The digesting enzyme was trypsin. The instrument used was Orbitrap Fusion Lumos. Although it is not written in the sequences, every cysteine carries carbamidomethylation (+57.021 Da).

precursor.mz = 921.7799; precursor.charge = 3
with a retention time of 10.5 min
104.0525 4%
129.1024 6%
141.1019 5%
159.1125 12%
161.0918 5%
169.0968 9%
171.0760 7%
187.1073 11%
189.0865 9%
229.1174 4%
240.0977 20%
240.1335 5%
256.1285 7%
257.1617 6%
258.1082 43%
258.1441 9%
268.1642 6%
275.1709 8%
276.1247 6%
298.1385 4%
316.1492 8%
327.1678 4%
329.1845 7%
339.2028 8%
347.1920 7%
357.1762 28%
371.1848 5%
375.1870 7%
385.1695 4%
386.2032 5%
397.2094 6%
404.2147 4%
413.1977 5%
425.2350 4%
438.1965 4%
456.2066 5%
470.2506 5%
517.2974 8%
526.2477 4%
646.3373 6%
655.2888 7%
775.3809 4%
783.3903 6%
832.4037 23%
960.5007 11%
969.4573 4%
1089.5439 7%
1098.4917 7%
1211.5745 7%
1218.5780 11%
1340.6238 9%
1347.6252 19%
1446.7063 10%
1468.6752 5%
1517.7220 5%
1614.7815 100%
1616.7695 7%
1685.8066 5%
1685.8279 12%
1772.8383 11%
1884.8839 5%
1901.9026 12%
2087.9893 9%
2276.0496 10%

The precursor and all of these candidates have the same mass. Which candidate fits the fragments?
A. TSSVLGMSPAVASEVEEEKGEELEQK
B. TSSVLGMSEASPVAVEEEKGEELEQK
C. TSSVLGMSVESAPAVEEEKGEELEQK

The answer is TSSVLGMSVESAPAVEEEKGEELEQK, option C.

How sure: confident
Fragment annotation:
* 275.1709 = y(2)
* 404.2147 = y(3)
* 517.2974 = y(4)
* 646.3373 = y(5)
* 775.3809 = y(6)
* 832.4037 = y(7)
* 960.5007 = y(8)
* 1089.5439 = y(9)
* 1218.5780 = y(10)
* 1347.6252 = y(11)
* 1446.7063 = y(12)
* 1517.7220 = y(13)
* 1614.7815 = y(14)
* 1685.8279 = y(15)
* 1772.8383 = y(16)
* 1901.9026 = y(17)
* 2087.9893 = y(19)
* 2276.0496 = y(21)
* 189.0865 = b(2)
* 375.1870 = b(4)
* 129.1024 = y(1)-H2O
* 257.1617 = y(2)-H2O
* 258.1441 = y(2)-NH3
* 386.2032 = y(3)-H2O
* 1884.8839 = y(17)-NH3
* 171.0760 = b(2)-H2O
* 258.1082 = b(3)-H2O
* 357.1762 = b(4)-H2O
* 161.0918 = a(2)
* 347.1920 = a(4)
* 141.1019 = internal AP-CO
* 159.1125 = internal SV-CO
* 169.0968 = internal AP
* 187.1073 = internal SV
* 229.1174 = internal VE
* 240.1335 = internal APA
* 256.1285 = internal SAP
* 268.1642 = internal PAV
* 298.1385 = internal SVE-H2O
* 316.1492 = internal SVE
* 327.1678 = internal SAPA
* 339.2028 = internal APAV
* 385.1695 = internal ESAP
* 397.2094 = internal PAVE
* 526.2477 = internal PAVEE
* 655.2888 = internal PAVEEE
* 104.0525 = immonium M